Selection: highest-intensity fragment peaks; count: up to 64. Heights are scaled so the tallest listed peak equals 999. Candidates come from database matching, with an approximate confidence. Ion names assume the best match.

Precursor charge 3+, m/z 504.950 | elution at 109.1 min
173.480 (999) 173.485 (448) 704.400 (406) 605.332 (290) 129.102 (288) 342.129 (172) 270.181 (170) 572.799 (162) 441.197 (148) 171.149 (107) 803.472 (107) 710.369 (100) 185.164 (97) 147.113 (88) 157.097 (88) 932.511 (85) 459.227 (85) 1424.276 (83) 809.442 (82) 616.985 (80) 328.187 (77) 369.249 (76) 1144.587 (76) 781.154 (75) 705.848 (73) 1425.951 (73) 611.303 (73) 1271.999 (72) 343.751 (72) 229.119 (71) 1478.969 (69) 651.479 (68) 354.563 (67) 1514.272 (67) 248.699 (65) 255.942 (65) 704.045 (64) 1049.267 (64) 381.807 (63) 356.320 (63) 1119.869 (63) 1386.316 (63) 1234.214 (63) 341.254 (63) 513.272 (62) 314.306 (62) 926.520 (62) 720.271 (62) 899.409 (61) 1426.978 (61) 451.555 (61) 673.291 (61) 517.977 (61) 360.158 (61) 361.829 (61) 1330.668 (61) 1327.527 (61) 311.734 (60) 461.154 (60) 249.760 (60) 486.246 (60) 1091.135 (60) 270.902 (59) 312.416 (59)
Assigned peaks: y1 (147.113) | y5 (605.332) | y6 (704.400) | y7 (803.472) | y8 (932.511) | y10 (1144.587) | y10^2+ (572.799) | b2 (157.097) | b3 (270.181) | b4 (369.249) | b7 (710.369) | b8 (809.442) | a2 (129.102) | a4 (341.254) | int EVV (328.187) | int PDE (342.129) | int VEM (360.158) | int VPDE (441.197) | int VVEM (459.227)
Top candidate: GVLVPDEVVVEMVK, probability 99%
Modifications: none; Elemental formula: C68H117N15O21S; Matched intensity: 38%; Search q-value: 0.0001; Source protein: adenylate kinase (CHLRE_12g494850v5, A8JDN2); Species: Chlamydomonas reinhardtii; Precursor neutral mass: 1511.828 Da

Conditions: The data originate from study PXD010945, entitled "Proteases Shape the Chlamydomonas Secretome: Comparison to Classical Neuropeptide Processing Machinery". Sample from Chlamydomonas reinhardtii. Sample details: material: soluble secretome of mating gametes; extract: SDS-PAGE gel slice, tryptic digest. Digestion of the proteins employed trypsin. Setup: Orbitrap Fusion, HCD.